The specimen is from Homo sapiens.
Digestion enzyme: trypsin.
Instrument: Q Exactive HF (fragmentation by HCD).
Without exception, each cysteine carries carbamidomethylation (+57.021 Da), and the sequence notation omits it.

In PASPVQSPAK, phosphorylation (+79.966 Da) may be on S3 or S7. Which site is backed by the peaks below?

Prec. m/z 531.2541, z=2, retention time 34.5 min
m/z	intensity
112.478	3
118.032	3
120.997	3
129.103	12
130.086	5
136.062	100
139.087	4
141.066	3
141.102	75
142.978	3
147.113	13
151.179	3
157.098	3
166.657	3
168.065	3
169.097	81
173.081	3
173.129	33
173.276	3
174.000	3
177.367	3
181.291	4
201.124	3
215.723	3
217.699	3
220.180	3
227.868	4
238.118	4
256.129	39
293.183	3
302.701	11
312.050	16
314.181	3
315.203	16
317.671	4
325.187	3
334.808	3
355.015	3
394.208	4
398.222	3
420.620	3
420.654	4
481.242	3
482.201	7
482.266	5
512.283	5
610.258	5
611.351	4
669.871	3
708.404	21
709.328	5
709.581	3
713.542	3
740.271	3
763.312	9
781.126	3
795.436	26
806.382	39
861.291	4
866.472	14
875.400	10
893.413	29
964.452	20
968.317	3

S7 is the modified position, so the peptide reads PASPVQS(+79.97)PAK. The evidence from b3+ at 256.129, y4+ at 482.201 and y7+ at 806.382 fits S7 and not S3.

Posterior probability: 0.99
Assignments:
y1-H2O+: 129.10
y1-NH3+: 130.09
a2+: 141.10
y1+: 147.11
b2+: 169.10
y2-NH3+: 201.12
b3-H2O+: 238.12
b3+: 256.13
y3+: 315.20
internal PVQ: 325.19
y8-H3PO4++: 398.22
y4+: 482.20
precursor-H3PO4++: 482.27
y5-H3PO4+: 512.28
y5+: 610.26
y6-H3PO4+: 611.35
y7-H3PO4+: 708.40
y6+: 709.33
y8-H3PO4+: 795.44
y7+: 806.38
y9-H3PO4+: 866.47
y8-H2O+: 875.40
y8+: 893.41
y9+: 964.45